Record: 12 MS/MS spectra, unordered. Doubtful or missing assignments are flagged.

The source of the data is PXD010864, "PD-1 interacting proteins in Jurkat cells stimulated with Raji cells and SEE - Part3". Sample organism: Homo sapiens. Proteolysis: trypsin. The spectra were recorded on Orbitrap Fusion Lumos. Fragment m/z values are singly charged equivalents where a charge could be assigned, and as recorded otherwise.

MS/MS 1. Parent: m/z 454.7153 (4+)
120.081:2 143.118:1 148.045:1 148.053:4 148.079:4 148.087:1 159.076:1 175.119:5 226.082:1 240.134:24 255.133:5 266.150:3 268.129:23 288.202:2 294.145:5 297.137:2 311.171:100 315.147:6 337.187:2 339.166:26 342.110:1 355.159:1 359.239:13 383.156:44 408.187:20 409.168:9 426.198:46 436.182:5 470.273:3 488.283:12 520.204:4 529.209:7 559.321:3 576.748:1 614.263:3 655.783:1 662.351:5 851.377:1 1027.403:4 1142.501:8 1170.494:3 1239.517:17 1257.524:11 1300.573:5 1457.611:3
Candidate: SQNIVTDSSSLSAEAIR + a calcium ion in place of two protons (+37.947 Da) (site open)
How sure: 40%
Ions assigned:
175.119 → y(1)
288.202 → y(2)
359.239 → y(3)
426.198 → b(4)-NH3
470.273 → y(4)-H2O
488.283 → y(4)
559.321 → y(5)
1142.501 → a(11)
1170.494 → b(11)
1239.517 → b(12)-H2O
1257.524 → b(12)
1457.611 → b(14)

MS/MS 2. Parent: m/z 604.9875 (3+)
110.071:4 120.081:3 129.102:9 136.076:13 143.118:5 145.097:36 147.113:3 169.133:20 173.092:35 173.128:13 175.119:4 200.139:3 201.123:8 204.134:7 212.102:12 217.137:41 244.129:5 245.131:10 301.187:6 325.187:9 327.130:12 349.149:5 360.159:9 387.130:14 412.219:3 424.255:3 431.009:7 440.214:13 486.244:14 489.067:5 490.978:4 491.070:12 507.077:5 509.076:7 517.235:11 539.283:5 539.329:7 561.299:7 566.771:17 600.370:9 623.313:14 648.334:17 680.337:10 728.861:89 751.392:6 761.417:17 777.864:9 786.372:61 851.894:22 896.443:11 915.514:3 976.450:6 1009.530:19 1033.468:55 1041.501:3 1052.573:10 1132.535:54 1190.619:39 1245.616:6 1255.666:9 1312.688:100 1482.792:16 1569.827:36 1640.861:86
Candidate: none found

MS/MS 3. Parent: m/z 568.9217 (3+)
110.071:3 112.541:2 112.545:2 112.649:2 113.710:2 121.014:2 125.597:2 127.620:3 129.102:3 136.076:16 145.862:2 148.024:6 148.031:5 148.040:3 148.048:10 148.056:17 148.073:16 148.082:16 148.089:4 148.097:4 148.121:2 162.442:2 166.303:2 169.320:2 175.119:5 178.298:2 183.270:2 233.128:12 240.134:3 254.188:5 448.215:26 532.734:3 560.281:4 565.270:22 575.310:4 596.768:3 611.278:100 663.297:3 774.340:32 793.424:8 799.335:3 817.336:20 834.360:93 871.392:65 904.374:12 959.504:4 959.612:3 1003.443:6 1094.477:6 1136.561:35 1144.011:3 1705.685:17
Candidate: KFEEEGNPYYS(+27.99)SAR
How sure: 20%
Other candidates: KFEEEGNPYYSS(+27.99)AR 20%
Ions assigned, assuming the first:
136.076 → imm Y
175.119 → y(1)
448.215 → y(4)
611.278 → y(5)
663.297 → b(5)
774.340 → y(6)
817.336 → b(7)-NH3
834.360 → b(7)
871.392 → y(7)
1094.477 → b(9)

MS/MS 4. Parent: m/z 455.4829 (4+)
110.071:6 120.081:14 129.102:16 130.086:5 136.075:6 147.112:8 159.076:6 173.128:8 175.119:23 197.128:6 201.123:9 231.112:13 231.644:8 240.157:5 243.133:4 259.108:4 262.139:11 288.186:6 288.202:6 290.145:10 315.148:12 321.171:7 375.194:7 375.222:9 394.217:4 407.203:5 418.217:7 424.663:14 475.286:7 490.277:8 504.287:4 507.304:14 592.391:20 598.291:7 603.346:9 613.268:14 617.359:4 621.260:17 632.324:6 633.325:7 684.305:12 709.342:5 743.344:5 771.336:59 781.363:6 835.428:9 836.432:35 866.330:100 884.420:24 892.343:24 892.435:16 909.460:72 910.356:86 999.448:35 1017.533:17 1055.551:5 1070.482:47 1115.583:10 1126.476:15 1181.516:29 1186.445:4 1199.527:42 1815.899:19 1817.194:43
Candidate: KHQLLEADISAH(+57.02)EDR
How sure: 65%
Other candidates: KHQLLEADISAHE(+57.02)DR 5%
Ions assigned, assuming the first:
110.071 → imm H
175.119 → y(1)
290.145 → y(2)
375.222 → b(6)++
394.217 → b(3)
490.277 → b(4)-NH3
507.304 → b(4)
613.268 → y(4)
684.305 → y(5)
771.336 → y(6)
884.420 → y(7)
999.448 → y(8)
1070.482 → y(9)
1181.516 → y(10)-H2O
1199.527 → y(10)

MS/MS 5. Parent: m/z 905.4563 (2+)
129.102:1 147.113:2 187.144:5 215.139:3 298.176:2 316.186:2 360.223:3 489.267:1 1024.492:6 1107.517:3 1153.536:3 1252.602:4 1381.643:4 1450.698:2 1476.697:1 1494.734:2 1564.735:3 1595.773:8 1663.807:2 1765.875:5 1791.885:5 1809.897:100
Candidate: TITLEVEPSDTIENVK, carrying a sodium ion in place of a proton (+21.982 Da) at an undetermined site
How sure: 90%
Ions assigned:
129.102 → y(1)-H2O
147.113 → y(1)
187.144 → a(2)
215.139 → b(2)
298.176 → b(3)-H2O
316.186 → b(3)
360.223 → y(3)
489.267 → y(4)
1024.492 → y(9)
1107.517 → b(10)
1153.536 → y(10)
1252.602 → y(11)
1381.643 → y(12)
1450.698 → b(13)
1494.734 → y(13)
1564.735 → b(14)
1595.773 → y(14)
1663.807 → b(15)
1809.897 → p

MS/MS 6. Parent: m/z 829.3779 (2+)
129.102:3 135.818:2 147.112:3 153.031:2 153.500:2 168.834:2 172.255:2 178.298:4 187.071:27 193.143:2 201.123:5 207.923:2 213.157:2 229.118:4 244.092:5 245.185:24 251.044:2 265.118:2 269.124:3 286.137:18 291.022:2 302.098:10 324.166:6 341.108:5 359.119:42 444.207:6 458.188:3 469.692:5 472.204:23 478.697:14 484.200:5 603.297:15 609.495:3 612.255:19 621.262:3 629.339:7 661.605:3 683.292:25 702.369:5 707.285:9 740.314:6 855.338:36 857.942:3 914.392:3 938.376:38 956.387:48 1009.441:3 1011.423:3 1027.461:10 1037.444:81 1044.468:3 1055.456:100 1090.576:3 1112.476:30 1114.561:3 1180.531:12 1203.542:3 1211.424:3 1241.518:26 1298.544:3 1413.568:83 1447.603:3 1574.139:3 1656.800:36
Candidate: SVHC(+57.02)QAGDTVGEGDLL
How sure: 99%
Formula: C67H108N20O27S; Stretches of unproven order: S1-H3
Ions assigned:
187.071 → internal GE
201.123 → internal TV
229.118 → internal DL
244.092 → internal AGD
245.185 → y(2)
286.137 → internal VGE
302.098 → internal EGD
324.166 → b(3)
359.119 → internal GEGD
469.692 → b(9)-H2O++
478.697 → b(9)++
484.200 → b(4)
603.297 → y(6)
612.255 → b(5)
621.262 → b(12)++
683.292 → b(6)
702.369 → y(7)
707.285 → b(14)++
740.314 → b(7)
855.338 → b(8)
938.376 → b(9)-H2O
956.387 → b(9)
1027.461 → a(10)
1037.444 → b(10)-H2O
1055.456 → b(10)
1112.476 → b(11)
1241.518 → b(12)
1298.544 → b(13)
1413.568 → b(14)

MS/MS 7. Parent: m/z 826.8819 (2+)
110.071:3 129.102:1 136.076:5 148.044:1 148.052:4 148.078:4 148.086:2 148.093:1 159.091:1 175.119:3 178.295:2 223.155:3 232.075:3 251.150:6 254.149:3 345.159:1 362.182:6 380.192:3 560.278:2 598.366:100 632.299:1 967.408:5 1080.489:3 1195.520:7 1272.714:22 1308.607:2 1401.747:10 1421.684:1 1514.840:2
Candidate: AC(+57.02)LIS(+27.99)LGYDVENDR
How sure: 90%
Formula: C69H109N19O26S; Stretches of unproven order: A1-C2, G7-D9, V10-D13
Ions assigned:
136.076 → imm Y
175.119 → y(1)
232.075 → b(2)
345.159 → b(3)
632.299 → y(5)
967.408 → y(8)
1080.489 → y(9)
1195.520 → y(10)
1308.607 → y(11)
1421.684 → y(12)

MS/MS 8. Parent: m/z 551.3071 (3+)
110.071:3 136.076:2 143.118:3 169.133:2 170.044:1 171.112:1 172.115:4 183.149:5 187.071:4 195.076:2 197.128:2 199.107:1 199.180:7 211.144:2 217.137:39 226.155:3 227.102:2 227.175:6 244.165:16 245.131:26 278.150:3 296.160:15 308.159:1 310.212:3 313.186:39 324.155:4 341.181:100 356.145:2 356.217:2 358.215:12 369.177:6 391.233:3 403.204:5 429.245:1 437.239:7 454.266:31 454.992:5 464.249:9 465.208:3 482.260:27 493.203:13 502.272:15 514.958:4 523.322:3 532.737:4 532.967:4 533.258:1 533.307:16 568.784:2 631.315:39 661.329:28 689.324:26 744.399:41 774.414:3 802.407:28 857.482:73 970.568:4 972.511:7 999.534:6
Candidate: no reliable match

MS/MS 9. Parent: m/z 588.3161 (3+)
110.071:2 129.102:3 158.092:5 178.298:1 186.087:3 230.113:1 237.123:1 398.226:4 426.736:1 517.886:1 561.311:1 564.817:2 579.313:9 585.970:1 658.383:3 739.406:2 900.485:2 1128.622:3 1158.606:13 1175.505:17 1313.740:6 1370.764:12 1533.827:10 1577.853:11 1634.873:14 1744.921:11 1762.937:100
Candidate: GATYGK(+57.02)PVHHGVNQLK
How sure: 20%
Other candidates: (+57.02)-GATYGKPVHHGVNQLK 15%
Ions assigned, assuming the first:
110.071 → imm H
129.102 → y(1)-H2O
230.113 → b(3)
398.226 → y(7)++
564.817 → y(10)++
658.383 → y(6)
1128.622 → y(10)
1313.740 → y(11)
1370.764 → y(12)
1533.827 → y(13)
1634.873 → y(14)
1762.937 → p

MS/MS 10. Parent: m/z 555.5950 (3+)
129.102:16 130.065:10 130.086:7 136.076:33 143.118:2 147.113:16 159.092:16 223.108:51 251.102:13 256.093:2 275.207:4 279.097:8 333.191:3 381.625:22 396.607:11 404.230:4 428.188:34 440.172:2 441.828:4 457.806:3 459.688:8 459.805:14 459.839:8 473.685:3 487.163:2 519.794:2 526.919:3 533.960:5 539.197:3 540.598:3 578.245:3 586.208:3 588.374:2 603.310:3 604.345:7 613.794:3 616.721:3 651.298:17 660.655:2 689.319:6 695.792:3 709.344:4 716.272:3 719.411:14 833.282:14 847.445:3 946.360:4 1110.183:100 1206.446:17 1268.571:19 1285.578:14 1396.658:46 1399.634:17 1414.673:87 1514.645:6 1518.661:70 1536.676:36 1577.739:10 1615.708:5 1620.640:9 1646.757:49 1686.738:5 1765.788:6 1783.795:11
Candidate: SYLNMDAIMEAIKK plus a calcium ion in place of two protons (+37.947 Da), site not determined
How sure: 90%
Ions assigned:
129.102 → y(1)-H2O
130.086 → y(1)-NH3
136.076 → imm Y
147.113 → y(1)
223.108 → a(2)
251.102 → b(2)
275.207 → y(2)
588.374 → y(5)
651.298 → y(11)++
719.411 → y(6)
833.282 → b(7)
946.360 → b(8)
1206.446 → b(10)
1396.658 → y(12)-H2O
1414.673 → y(12)
1518.661 → b(13)
1577.739 → y(13)

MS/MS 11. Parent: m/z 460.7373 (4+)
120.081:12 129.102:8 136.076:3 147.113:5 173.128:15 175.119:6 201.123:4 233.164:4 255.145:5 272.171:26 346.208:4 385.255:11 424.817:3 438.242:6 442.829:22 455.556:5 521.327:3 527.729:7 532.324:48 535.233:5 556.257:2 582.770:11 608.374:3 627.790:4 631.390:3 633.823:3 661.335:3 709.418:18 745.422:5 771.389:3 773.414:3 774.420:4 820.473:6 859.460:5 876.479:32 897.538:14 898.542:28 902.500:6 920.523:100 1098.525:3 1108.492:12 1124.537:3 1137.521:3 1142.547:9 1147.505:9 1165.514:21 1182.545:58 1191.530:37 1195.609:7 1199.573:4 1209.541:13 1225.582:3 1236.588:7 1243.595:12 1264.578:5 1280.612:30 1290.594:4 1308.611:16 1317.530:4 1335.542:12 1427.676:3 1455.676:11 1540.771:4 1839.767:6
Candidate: NGKPVTTGVSETVFLPR plus a calcium ion in place of two protons (+37.947 Da), site not determined
How sure: 90%
Ions assigned:
120.081 → imm F
175.119 → y(1)
255.145 → y(2)-NH3
272.171 → y(2)
385.255 → y(3)
532.324 → y(4)
631.390 → y(5)
1108.492 → b(11)
1124.537 → y(10)-H2O
1142.547 → y(10)
1191.530 → b(12)-H2O
1209.541 → b(12)
1225.582 → y(11)-H2O
1243.595 → y(11)
1280.612 → a(13)
1290.594 → b(13)-H2O
1308.611 → b(13)
1427.676 → a(14)
1455.676 → b(14)
1540.771 → y(14)

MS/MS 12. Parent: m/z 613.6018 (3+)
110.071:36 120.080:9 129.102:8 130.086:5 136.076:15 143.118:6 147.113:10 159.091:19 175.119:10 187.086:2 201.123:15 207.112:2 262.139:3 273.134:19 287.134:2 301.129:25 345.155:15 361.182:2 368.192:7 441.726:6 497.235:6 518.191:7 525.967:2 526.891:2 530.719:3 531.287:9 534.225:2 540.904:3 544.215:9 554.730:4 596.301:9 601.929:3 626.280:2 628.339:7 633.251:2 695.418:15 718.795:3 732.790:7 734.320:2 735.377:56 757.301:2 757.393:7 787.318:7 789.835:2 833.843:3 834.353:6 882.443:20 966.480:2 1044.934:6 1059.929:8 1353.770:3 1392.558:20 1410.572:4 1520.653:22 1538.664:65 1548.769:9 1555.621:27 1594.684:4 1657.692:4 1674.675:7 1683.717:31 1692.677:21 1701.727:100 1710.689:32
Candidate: unassigned